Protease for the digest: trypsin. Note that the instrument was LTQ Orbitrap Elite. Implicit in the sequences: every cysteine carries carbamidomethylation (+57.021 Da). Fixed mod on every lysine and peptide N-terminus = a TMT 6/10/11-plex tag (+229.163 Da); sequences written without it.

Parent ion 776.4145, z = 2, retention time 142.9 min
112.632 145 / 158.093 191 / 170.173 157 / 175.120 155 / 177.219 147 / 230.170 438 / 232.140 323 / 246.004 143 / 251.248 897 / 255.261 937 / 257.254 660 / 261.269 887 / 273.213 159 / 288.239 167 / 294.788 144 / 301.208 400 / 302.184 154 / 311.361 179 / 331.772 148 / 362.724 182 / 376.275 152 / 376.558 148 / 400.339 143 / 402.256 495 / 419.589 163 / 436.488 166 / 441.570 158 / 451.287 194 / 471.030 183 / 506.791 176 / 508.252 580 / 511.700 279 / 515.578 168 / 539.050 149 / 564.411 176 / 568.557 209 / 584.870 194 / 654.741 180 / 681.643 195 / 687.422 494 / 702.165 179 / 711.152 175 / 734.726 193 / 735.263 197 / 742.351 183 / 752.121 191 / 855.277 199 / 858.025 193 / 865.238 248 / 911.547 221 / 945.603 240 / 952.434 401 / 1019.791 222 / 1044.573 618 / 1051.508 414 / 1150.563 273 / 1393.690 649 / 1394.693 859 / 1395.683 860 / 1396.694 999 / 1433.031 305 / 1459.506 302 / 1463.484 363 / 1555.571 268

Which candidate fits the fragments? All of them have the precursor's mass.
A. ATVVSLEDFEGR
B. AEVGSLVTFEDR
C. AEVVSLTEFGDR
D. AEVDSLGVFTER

Option A: ATVVSLEDFEGR.

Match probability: 99%
Fragment ions: 158.093 (y1-NH3) | 175.120 (y1) | 230.170 (cleaved tag) | 232.140 (y2) | 273.213 (a1) | 301.208 (b1) | 402.256 (b2) | 508.252 (y4) | 687.422 (b5) | 911.547 (b7-H2O) | 952.434 (y8) | 1044.573 (b8) | 1051.508 (y9) | 1150.563 (y10)